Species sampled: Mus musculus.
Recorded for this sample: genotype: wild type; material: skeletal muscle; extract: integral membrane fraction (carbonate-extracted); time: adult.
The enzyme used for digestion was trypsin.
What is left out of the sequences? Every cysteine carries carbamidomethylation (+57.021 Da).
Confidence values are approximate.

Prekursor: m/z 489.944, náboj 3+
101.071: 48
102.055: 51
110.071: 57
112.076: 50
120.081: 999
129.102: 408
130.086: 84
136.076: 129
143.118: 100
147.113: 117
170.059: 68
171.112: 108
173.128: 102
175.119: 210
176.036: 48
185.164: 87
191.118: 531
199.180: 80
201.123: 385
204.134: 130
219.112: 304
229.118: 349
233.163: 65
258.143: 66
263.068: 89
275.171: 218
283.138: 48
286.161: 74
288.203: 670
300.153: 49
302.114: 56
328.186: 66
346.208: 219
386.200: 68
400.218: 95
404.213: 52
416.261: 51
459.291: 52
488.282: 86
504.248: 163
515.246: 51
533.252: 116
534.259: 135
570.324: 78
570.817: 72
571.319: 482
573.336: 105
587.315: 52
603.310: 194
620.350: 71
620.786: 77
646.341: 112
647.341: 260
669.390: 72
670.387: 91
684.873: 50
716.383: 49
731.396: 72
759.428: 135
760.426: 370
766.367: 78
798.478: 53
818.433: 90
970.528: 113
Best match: VEVAVGDKVPADIR, 50%; alternatively VEVAVGDKVPADLR, 50%
I/L variants: identical fragment masses.
Precursor neutral mass: 1466.810 Da
Identified fragments (best match): 288.203 [y2] | 571.319 [y5] | 201.123 [a2] | 229.118 [b2] | 175.119 [y1] | 970.528 [y9] | 400.218 [VGDK internal] | 670.387 [y6] | 286.161 [y5^2+] | 570.817 [y11^2+] | 620.350 [y12^2+] | 386.200 [y3-NH3] | 328.186 [b3] | 798.478 [y7] | 102.055 [immonium E] | 684.873 [y13^2+] | 300.153 [EVA internal]